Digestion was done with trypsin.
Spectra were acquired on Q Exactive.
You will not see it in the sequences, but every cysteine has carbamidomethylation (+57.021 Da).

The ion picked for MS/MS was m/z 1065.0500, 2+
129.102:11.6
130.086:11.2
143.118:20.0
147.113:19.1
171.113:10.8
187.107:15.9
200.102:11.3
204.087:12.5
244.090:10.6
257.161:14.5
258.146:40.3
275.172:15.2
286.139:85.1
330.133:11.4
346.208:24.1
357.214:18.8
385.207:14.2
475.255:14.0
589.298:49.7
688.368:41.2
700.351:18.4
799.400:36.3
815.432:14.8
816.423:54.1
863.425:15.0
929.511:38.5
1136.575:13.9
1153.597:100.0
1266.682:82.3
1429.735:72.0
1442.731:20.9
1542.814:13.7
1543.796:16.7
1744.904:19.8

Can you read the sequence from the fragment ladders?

The precursor is at m/z 1065.0500, its charge is 2+, and its neutral mass is 2128.085 Da.

With water plus a proton (19.018) as the starting point, the y ladder from the C-terminus reads:
y1 147.113: +128.095 = K
y2 275.172: +128.059 = Q
y3 346.208: +71.036 = A
y4 475.255: +129.047 = E
y5 589.298: +114.043 = N
y6 688.368: +99.070 = V
y7 816.423: +128.055 = Q
y8 929.511: +113.088 = L/I
y10 1153.597: +224.086 = tentatively H + S, order unknown
y11 1266.682: +113.085 = L/I
y12 1429.735: +163.053 = Y
y13 1542.814: +113.079 = L/I
How far from the last y ion to MH+? 586.28 = a gap that this step does not resolve

In the b series, reading runs from the N-terminus and begins at a proton (1.007):
b2 171.113: +170.106 = tentatively A + V, or G + L/I, order unknown
b3 286.139: +115.026 = D
b4 385.207: +99.068 = V
b? 700.351: +315.144 = a gap that this step does not resolve
b? 863.425: +163.074 = Y

Given the precursor mass, the b ion at 385.207 and the y ion at 1542.814 break bonds that are 202.08 apart: tentatively A + M, or T + T, order unknown

What the steps support is [gap 170.106]DV[gap 202.08]LYL[gap 224.086]LQVNEAQK; they leave the rest open. Read L as L or I.

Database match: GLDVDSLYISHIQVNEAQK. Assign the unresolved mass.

170.106 Da is GL, whose residues add up to 170.106.
202.08 Da is DS, whose residues add up to 202.059.
224.086 Da is SH, whose residues add up to 224.091.
Peptide mass: 2128.080 Da (calculated).

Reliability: 0.99
Assigned peaks: y1-H2O = 129.102, y1-NH3 = 130.086, a2 = 143.118, y1 = 147.113, b2 = 171.113, internal AQ = 200.102, y2-H2O = 257.161, a3 = 258.146, y2 = 275.172, b3 = 286.139, internal DVD = 330.133, y3 = 346.208, a4 = 357.214, b4 = 385.207, y4 = 475.255, y5 = 589.298, y6 = 688.368, b7 = 700.351, y7-NH3 = 799.400, y14^2 = 815.432, y7 = 816.423, b8 = 863.425, y8 = 929.511, y10-NH3 = 1136.575, y10 = 1153.597, y11 = 1266.682, y12 = 1429.735, y13 = 1542.814, y15 = 1744.904